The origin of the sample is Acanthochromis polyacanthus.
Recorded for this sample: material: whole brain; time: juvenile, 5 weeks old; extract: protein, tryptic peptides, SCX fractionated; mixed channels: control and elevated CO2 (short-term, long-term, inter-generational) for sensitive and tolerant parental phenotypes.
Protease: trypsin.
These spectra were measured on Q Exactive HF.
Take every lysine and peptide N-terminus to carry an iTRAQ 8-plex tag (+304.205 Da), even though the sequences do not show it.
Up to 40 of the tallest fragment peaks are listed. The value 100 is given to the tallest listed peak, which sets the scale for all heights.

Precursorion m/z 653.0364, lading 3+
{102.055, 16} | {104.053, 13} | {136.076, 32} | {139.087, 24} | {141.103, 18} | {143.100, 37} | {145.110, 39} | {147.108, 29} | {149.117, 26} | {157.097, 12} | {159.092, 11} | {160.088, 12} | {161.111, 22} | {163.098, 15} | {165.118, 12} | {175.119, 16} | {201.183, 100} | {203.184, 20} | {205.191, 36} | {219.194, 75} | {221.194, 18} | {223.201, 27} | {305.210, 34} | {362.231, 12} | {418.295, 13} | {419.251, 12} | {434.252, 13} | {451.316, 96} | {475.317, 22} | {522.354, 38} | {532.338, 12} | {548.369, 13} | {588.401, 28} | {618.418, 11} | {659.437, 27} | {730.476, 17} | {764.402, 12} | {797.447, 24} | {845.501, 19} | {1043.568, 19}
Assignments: y1+ at 451.316, y2+ at 522.354, whole tag at 305.210, b3+ at 588.401, b4+ at 659.437, y5+ at 797.447, b2+ at 475.317, b8-H2O+ at 1043.568, b6+ at 845.501, b5+ at 730.476, imm. E at 102.055, imm. M at 104.053, b1+ at 362.231
Leading candidate: GILAADESVGSMAK (99%)
Modifications: only the fixed ones
Mass error: +3.2 ppm
Backbone bonds with an ion: 9 of 13
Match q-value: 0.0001
Protein: Fructose-bisphosphate aldolase (A0A3Q1EBL1)
Position in protein: 29-42
Organism: Acanthochromis polyacanthus
Observed mass: 1956.087 Da